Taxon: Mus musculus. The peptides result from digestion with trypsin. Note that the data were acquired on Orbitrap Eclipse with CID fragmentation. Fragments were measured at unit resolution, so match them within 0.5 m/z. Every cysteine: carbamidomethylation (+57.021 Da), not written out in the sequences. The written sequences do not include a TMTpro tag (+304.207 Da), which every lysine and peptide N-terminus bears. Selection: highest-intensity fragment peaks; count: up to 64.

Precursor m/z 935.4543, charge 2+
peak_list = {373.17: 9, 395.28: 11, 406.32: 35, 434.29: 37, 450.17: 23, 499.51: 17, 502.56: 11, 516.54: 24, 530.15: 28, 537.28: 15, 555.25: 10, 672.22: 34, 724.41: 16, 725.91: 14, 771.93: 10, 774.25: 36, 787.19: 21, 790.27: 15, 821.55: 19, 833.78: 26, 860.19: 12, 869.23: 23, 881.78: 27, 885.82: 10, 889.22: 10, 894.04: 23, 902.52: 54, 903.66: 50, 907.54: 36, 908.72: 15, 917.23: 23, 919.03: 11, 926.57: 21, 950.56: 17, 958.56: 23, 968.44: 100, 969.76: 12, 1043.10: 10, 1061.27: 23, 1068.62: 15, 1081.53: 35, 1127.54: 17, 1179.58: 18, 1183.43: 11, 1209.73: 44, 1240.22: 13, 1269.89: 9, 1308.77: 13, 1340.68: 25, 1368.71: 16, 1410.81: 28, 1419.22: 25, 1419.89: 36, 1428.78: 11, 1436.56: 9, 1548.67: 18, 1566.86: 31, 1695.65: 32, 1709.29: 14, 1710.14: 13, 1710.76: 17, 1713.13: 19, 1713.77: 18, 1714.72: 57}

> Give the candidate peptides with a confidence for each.
EQYQDLQMPEER [99%]

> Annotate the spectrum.
530.15 is y4; 395.28 is y6^2; 902.52 is y7; 1308.77 is y10; 1436.56 is y11; 434.29 is b1; 968.44 is b5; 1081.53 is b6; 1209.73 is b7; 1340.68 is b8; 1566.86 is b10; 1695.65 is b11; 1127.54 is y9-H2O; 950.56 is b5-H2O; 1548.67 is b10-H2O; 406.32 is a1; 926.57 is precursor-H2O^2

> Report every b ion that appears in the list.
b1, b5, b6, b7, b8, b10 and b11.

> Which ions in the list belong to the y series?
y4, y6, y7, y10 and y11.

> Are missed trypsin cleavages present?
Zero missed sites.